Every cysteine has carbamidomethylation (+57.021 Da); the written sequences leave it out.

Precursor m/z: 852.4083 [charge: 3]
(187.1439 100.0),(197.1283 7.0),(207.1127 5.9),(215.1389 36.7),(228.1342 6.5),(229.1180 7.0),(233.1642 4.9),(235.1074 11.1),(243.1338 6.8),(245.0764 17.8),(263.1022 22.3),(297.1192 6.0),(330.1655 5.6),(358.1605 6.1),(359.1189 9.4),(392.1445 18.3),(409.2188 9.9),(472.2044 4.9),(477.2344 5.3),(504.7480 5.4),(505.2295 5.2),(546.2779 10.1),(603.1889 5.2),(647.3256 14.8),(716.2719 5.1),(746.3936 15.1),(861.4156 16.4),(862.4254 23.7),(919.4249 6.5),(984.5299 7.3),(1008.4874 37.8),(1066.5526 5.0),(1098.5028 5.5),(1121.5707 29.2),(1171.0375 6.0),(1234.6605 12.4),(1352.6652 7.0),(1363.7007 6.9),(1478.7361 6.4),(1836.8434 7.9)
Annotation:
409.2188 → y3
546.2779 → y4
647.3256 → y5
746.3936 → y6
861.4156 → y7
1008.4874 → y8
504.7480 → y8 2+
1121.5707 → y9
1234.6605 → y10
1363.7007 → y11
1478.7361 → y12
1836.8434 → y15
1171.0375 → y19 2+
215.1389 → b2
477.2344 → b4
197.1283 → b2-H2O
187.1439 → a2
207.1127 → int(SF-CO)
229.1180 → int(ID)
235.1074 → int(SF)
243.1338 → int(EI)
245.0764 → int(DE)
263.1022 → int(FD)
358.1605 → int(DEI)
359.1189 → int(DEN)
392.1445 → int(FDE)
472.2044 → int(IDEN)
505.2295 → int(IFDE)
ID: TIFDEIDENDEIIFDVTHSFR 99%
Monoisotopic mass: 2554.1864 Da
Mass error: +6.5 ppm
Explained intensity: 83%
Stretches of unproven order: T1-I2, F3-D4, E5-I6, D7-N9, S19-R21

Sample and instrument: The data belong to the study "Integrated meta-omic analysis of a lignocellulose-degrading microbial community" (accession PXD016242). The sample: organism: SEM1b microbial consortium (Ruminiclostridium thermocellum, Coprothermobacter proteolyticus, Methanothermobacter thermautotrophicus and others); material: cells from culture; medium: spruce cellulose medium; time: 23 h. Cleavage enzyme: trypsin. Mass spectrometer Q Exactive, fragmentation HCD.